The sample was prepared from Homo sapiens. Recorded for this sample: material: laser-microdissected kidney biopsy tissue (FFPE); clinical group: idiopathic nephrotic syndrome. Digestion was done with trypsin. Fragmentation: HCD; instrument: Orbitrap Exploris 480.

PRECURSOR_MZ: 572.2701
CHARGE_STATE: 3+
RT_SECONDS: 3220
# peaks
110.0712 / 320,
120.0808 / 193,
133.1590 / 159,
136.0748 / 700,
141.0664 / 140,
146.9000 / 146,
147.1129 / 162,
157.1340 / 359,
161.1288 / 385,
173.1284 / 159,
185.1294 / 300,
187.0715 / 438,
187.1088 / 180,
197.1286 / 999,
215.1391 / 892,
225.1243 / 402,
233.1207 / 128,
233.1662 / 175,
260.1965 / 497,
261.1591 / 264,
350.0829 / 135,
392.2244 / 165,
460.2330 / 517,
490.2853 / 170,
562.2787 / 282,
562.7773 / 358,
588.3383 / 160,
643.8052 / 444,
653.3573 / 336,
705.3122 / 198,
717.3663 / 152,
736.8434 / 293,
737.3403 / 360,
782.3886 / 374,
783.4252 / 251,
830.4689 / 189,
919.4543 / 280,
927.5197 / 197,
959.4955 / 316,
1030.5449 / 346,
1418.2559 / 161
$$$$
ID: ELGEYGFHEYTEVK[Methyl], probability 0.80; alternatively ELGEYGFHEYTE[Methyl]VK, probability 0.05; alternatively something unlisted, probability 0.15
Source protein: Aldehyde dehydrogenase 1A1 (ALDH1A1, P00352); Measured neutral mass: 1713.788 Da
Fragment matches, assuming the first: 215.1391 -> a2 | 136.0748 -> immonium Y | 460.2330 -> y7++ | 260.1965 -> y2 | 643.8052 -> y10++ | 187.0715 -> int GE | 225.1243 -> b2-H2O | 161.1288 -> y1 | 782.3886 -> y6 | 737.3403 -> y12++ 13C | 562.7773 -> y9++ 13C | 653.3573 -> y5 | 110.0712 -> immonium H | 736.8434 -> y12++ | 562.2787 -> y9++ | 919.4543 -> y7 | 120.0808 -> immonium F | 490.2853 -> y4